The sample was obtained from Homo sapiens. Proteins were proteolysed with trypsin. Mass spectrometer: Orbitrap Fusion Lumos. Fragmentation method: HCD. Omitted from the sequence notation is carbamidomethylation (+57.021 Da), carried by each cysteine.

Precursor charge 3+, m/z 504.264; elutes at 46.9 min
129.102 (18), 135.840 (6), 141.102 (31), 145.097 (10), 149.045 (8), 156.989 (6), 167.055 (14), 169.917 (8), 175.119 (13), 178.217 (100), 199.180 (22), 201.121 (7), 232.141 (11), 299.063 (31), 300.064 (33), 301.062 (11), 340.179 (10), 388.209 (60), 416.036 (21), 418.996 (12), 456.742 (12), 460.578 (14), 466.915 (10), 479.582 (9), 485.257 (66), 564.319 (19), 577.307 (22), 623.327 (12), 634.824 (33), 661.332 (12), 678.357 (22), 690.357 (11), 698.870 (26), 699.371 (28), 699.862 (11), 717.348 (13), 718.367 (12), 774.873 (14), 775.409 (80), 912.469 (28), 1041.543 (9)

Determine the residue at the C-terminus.
R = arginine.

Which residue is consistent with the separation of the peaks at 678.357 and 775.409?
Gap of 97.052 observed, consistent with residue mass 97.053 for proline (P).

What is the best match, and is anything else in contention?
K(+114.04)DLQHPNEFIR
Confidence: firm, 99%

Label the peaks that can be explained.
y1 = 175.12, y4 = 564.32, y5 = 678.36, y6 = 775.41, y6++ = 388.21, y7 = 912.47, y7++ = 456.74, y9++ = 577.31, y10++ = 634.82, y5-NH3 = 661.33, b5-H2O = 718.37

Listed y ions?
y1, y4, y5, y6, y7, y9 and y10.

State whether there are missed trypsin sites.
No, none.

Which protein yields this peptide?
Coatomer subunit beta (COPB1, P53618), residues 107 to 117.